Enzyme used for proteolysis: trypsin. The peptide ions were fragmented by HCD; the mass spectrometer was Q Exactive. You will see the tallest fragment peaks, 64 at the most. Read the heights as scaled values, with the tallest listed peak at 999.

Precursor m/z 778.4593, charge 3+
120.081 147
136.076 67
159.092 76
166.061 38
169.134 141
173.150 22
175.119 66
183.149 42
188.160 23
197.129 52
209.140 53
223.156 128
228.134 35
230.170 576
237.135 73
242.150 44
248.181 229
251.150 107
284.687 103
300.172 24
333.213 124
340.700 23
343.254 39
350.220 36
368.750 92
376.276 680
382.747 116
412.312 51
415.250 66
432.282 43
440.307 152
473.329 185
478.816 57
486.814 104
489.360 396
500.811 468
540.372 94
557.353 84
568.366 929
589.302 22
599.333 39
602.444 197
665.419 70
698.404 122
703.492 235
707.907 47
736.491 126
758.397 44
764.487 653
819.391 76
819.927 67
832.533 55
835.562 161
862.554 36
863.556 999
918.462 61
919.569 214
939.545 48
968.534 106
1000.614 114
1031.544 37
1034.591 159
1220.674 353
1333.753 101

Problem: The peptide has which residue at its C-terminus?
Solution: Lysine [K].

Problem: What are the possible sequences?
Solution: (+229.16)-PLQPVVHIWDSETLLK(+229.16)
Estimated probability: 99%

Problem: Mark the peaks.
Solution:
imm W: 159.09
int. PV-CO: 169.13
int. PV: 197.13
int. VH-CO: 209.14
int. HI-CO: 223.16
intact tag: 230.17
int. VH: 237.14
int. LQ: 242.15
int. HI: 251.15
int. IW: 300.17
int. VHI: 350.22
y1: 376.28
a2: 412.31
b2: 440.31
y2: 489.36
b7 2+: 500.81
a3: 540.37
b8 2+: 557.35
b3: 568.37
y3: 602.44
b4: 665.42
y4: 703.49
b10 2+: 707.91
a5: 736.49
b5: 764.49
y5: 832.53
a6: 835.56
b6: 863.56
y6: 919.57
b7: 1000.61
y7: 1034.59
y8: 1220.67
y9: 1333.75

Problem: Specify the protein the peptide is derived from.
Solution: Echinoderm microtubule-associated protein-like 3 (EML3, Q32P44), residues 334 to 349.